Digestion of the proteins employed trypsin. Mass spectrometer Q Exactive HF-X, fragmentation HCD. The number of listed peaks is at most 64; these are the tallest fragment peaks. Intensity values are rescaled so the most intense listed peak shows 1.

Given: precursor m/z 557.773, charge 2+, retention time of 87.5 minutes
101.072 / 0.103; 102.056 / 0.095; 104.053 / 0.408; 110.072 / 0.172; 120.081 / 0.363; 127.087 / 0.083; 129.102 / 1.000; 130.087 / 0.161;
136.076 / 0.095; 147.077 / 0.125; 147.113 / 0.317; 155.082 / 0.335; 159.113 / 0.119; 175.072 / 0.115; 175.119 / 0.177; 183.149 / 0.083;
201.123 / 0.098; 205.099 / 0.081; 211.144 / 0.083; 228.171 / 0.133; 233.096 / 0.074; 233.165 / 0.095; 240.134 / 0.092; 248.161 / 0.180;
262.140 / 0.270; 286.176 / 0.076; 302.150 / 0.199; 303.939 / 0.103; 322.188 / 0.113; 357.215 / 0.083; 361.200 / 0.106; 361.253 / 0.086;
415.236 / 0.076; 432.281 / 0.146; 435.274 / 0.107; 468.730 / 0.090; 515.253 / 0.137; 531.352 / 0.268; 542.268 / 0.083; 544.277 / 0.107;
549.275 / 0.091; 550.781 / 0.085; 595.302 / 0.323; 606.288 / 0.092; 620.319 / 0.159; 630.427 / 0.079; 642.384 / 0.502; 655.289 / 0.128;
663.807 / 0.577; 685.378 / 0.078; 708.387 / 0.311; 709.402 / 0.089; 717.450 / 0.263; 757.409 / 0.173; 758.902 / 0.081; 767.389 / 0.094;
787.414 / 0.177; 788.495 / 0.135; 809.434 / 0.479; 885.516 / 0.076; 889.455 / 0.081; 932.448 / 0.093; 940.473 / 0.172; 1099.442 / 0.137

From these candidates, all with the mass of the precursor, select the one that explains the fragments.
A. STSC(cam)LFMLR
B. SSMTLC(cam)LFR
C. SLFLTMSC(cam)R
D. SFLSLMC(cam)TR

The answer is B. Matching b and y ions: 1 for A, 8 for B, 2 for C and 1 for D.

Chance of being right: 99%
Identified fragments:
m/z 175.119: y1
m/z 322.188: y2
m/z 435.274: y3
m/z 595.302: y4
m/z 708.387: y5
m/z 809.434: y6
m/z 940.473: y7
m/z 175.072: b2
m/z 147.077: a2
m/z 104.053: imm. M
m/z 120.081: imm. F